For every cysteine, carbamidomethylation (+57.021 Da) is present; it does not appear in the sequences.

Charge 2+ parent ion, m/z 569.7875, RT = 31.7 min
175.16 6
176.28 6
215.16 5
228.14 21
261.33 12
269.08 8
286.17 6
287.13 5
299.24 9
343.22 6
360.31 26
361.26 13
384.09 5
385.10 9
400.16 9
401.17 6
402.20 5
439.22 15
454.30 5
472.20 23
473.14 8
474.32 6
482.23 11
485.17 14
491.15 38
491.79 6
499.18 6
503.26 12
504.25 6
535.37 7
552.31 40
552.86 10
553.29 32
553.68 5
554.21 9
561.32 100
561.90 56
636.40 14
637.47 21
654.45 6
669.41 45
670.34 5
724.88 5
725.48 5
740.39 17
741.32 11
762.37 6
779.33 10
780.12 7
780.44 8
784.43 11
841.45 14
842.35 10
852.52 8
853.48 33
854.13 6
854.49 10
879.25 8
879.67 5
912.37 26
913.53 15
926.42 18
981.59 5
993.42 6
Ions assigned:
261.33 → y2
360.31 → y3
636.40 → y5
852.52 → y7
491.15 → y8++
503.26 → b5
779.33 → b7
343.22 → y3-NH3
269.08 → b3-H2O
485.17 → b5-H2O
762.37 → b7-NH3
Proposed peptides:
#1 GTQSEYIVNK	0.99
Modifications: none
Elemental formula: C49H79N13O18
Calculated monoisotopic mass: 1137.5666 Da
Precursor mass error: -5.4 ppm
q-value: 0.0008
Source protein: UMP-CMP kinase (AB1Y20_013630, A0AB34IH69)
Position in protein: 103-112
Residues whose order the peaks leave open: G1-T2, S4-E5, Y6-I7, N9-K10

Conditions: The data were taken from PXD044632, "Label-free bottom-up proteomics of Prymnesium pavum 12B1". Derived from Prymnesium parvum. Sample details: strain: 12B1; material: lyophilized cell pellet; extract: tryptic peptides (urea/SDS lysate). Digestion protease: trypsin. Which instrument and fragmentation? Orbitrap Fusion and CID. MS2 resolution: low (0.5 m/z tolerance).